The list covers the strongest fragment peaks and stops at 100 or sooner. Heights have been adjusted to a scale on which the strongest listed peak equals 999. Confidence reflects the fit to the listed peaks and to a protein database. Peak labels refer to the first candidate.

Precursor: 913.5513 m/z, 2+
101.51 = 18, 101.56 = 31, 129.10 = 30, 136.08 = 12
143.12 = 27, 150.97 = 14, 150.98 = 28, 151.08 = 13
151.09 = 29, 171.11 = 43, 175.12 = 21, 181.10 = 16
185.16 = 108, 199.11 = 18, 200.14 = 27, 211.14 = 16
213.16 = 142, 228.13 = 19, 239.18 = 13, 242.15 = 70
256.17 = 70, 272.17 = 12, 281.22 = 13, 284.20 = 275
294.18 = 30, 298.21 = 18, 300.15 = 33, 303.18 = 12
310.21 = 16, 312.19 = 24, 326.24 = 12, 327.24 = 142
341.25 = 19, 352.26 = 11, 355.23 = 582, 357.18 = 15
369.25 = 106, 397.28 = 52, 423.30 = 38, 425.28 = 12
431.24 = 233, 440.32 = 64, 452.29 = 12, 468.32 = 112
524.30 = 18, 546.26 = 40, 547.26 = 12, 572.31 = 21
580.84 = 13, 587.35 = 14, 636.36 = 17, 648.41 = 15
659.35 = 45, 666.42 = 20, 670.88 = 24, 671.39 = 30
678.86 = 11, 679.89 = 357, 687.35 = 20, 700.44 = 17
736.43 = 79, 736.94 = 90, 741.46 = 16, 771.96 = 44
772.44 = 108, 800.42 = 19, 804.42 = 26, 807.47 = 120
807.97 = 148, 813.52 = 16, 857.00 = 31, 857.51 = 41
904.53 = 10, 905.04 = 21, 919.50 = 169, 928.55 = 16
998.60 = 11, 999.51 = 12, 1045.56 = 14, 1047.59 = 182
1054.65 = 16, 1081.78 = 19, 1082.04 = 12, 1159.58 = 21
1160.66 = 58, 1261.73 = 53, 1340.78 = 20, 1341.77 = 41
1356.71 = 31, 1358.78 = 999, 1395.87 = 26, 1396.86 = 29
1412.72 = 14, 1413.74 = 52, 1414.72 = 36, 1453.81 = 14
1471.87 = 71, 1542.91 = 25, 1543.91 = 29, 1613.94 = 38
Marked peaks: y1 = 175.12; int PT-H2O = 181.10; a2 = 185.16; int PT = 199.11; int LP = 211.14; b2 = 213.16; int VAA = 242.15; int AAL = 256.17; b3 = 284.20; int LPT-H2O = 294.18; y3 = 303.18; int LPT = 312.19; a4 = 327.24; b4 = 355.23; int LDQ = 357.18; int LPTI = 425.28; y4 = 431.24; b5 = 468.32; y9 2+ = 524.30; y5 = 546.26; y10 2+ = 580.84; int PTIKF = 587.35; b7-H2O = 648.41; y6 = 659.35; b7 = 666.42; y12-H2O 2+ = 670.88; y12 2+ = 679.89; int PTIKFL = 700.44; y13 2+ = 736.43; y13 2+ iso1 = 736.94; y14 2+ = 771.96; y7 = 772.44; y15 2+ = 807.47; y15 2+ iso1 = 807.97; y16 2+ = 857.00; y16 2+ iso1 = 857.51; prec-NH3 2+ = 905.04; y8 = 919.50; y9 = 1047.59; b10 = 1054.65; y11 = 1261.73; y12-H2O = 1340.78; y12-NH3 = 1341.77; y12 = 1358.78; b13 = 1395.87; b13 iso1 = 1396.86; y13 = 1471.87; y14 = 1542.91; y14 iso1 = 1543.91; y15 = 1613.94
Peptide: IVAALPTIKFLLDQGAR (confidence 99%)
Modified residues: none
Intensity explained: 80%
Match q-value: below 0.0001
Protein match: Phosphoglycerate kinase (pgk, B2UKW8)
Probably co-isolated: GIEIGPVDMLIDSNVPR/2 at m/z 912.98, with b2 = 171.11; y2 = 272.17; b3 = 300.15; y5 = 572.31; y6 = 687.35; y7 = 800.42; y10 = 1159.58; y13 = 1412.72

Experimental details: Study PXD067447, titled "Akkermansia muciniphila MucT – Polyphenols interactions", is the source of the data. Sampled organism(s): Akkermansia muciniphila ATCC BAA-835. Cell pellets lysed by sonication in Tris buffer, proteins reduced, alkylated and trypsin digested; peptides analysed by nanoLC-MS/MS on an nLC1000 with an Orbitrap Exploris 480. The proteins had been digested by trypsin. For these measurements the instrument was Orbitrap Exploris 480 and fragmentation was done by HCD.